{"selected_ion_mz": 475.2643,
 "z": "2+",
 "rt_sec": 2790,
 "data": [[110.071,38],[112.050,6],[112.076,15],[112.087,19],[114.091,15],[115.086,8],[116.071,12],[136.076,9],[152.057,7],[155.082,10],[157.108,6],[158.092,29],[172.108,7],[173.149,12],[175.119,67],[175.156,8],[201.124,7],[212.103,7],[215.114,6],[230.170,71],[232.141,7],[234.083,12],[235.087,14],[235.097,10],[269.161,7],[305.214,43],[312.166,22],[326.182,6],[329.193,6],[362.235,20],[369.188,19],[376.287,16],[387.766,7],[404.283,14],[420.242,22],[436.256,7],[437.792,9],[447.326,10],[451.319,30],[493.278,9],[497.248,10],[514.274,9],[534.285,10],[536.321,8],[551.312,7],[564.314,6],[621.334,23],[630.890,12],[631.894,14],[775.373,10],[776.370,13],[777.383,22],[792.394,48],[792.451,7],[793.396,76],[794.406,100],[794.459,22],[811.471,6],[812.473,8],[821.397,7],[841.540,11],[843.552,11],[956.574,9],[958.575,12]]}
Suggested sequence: (+304.21)-MGAGGPR
Probability: 90%
Other candidates: (+304.21)-MGAGPGR [5%]
Modified residues: a TMTpro tag on the N-terminus
Bond coverage: 5 of 6
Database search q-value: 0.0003
Protein's organism: Homo sapiens
Observed mass: 948.514 Da
Order taken from the database: G5-P6
Labelled peaks (best match):
immonium R-NH3: 112.087
y1-H2O: 157.108
y1-NH3: 158.092
y1: 175.119
tag ion: 305.214
y3-NH3: 312.166
y3: 329.193
y4-NH3: 369.188
b1: 436.256
b2: 493.278
y6-NH3: 497.248
y6: 514.274
a3: 536.321
b3: 564.314
b4: 621.334

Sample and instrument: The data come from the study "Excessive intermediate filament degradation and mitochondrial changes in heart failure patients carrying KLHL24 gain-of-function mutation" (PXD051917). The sample material stems from Homo sapiens. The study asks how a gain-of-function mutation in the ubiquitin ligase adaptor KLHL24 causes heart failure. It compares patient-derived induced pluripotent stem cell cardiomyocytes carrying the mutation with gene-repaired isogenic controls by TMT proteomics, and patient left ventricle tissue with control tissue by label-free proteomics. Proteins were proteolysed with trypsin. MS2 spectra: HCD, acquired on Orbitrap Exploris 480.